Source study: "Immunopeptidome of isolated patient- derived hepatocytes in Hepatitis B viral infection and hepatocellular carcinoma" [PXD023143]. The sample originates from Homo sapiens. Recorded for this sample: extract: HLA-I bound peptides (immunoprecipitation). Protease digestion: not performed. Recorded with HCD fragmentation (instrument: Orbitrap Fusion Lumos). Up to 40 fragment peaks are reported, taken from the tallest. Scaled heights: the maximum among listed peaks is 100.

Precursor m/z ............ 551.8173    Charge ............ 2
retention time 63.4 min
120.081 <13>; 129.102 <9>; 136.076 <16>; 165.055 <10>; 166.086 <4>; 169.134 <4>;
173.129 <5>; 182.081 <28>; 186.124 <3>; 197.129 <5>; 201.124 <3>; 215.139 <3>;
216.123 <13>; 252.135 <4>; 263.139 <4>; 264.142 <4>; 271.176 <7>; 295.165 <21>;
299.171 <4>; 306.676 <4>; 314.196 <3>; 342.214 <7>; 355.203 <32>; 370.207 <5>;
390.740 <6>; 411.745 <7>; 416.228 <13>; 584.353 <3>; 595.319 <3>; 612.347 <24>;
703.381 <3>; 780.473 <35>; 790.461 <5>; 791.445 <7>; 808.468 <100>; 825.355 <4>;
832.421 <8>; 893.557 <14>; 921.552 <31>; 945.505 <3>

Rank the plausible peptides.
QIRDVPVLY
ID confidence: firm

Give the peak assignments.
136.076: immonium Y
169.134: internal VP-CO
182.081: y1
197.129: internal VP
295.165: y2
306.676: b5^2+
355.203: b6^2+
584.353: a5
595.319: b5-NH3
612.347: b5
780.473: a7
790.461: b7-H2O
791.445: b7-NH3
808.468: b7
893.557: a8
921.552: b8

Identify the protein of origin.
Pre-mRNA-processing-splicing factor 8 (PRPF8, Q6P2Q9), residues 112 to 120.

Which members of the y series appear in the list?
y1 and y2.

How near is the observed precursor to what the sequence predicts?
Against the calculated m/z of 551.8164, the error is +1.6 ppm.

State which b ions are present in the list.
b5, b6, b7 and b8.